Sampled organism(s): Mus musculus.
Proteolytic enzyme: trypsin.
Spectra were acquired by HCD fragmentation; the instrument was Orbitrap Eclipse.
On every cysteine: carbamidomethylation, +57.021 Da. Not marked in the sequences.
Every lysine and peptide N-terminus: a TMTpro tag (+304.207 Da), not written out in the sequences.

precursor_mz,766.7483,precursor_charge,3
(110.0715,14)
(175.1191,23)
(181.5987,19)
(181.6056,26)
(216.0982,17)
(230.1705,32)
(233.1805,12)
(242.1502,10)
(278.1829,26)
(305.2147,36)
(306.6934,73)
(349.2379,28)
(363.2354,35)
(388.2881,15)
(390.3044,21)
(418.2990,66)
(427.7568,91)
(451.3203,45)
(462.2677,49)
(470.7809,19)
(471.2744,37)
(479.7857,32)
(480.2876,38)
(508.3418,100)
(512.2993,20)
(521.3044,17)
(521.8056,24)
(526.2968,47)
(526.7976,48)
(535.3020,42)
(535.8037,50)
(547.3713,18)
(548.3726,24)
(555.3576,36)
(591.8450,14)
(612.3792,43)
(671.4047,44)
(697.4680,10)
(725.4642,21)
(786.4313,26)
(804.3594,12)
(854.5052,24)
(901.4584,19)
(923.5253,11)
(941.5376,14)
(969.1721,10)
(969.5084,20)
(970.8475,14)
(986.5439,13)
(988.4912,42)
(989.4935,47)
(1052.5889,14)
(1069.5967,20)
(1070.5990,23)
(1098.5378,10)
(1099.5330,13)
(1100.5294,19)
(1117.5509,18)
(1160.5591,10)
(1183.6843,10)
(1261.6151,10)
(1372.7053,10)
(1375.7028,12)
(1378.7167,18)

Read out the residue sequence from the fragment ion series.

The precursor ion at m/z 766.7483 carries charge 3+, so its neutral mass is 2297.223 Da.

From the C-terminus, the y series, with water plus one proton (19.018) as its origin:
y1 451.3203: +432.3025 = K(+304.21)
y2 508.3418: +57.0215 = G
y3 671.4047: +163.0629 = Y
y4 786.4313: +115.0266 = D
y5 901.4584: +115.0271 = D
y6 988.4912: +87.0328 = S
Last y ion to MH+: 1309.74 = unidentified residues

b ladder as read from the N-terminus, with a proton (1.007) as the base:
b1 418.2990: +417.2917 = L/I with the terminal +304.21
b2 555.3576: +137.0586 = H
b3 612.3792: +57.0216 = G
b4 725.4642: +113.0850 = L/I
b5 854.5052: +129.0410 = E
b6 941.5376: +87.0324 = S
b7 1069.5967: +128.0591 = Q

Across the two ladders, b 1069.5967 to the complement of y 988.4912: 241.15 = a gap consistent with L/I + Q

So far the sequence reads LHGLESQ{241.15}SDDYGK, with masses in place of the unread parts. Each L may be isoleucine.

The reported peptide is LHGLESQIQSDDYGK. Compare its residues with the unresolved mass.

IQ accounts for the 241.15 gap (calc. 241.143).
Total: 2297.215 Da calculated, 2297.223 Da from the precursor.

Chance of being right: 99%
Assignments:
y1 451.3203
y2 508.3418
y3 671.4047
y4 786.4313
y5 901.4584
y6 988.4912
b1 418.2990
b2 555.3576
b2(2+) 278.1829
b3 612.3792
b3(2+) 306.6934
b4 725.4642
b4(2+) 363.2354
b5 854.5052
b5(2+) 427.7568
b6 941.5376
b6(2+) 471.2744
b7 1069.5967
b7(2+) 535.3020
b8(2+) 591.8450
y7-H2O 1098.5378
y7-NH3 1099.5330
b6-H2O 923.5253
b6-H2O(2+) 462.2677
b7-H2O(2+) 526.2968
a1 390.3044
a4 697.4680
int(SQ) 216.0982
int(QI) 242.1502
immonium H 110.0715
tag ion 305.2147
b7-H2O(2+) isotope 526.7976
b7(2+) isotope 535.8037
y6 isotope 989.4935
b7 isotope 1070.5990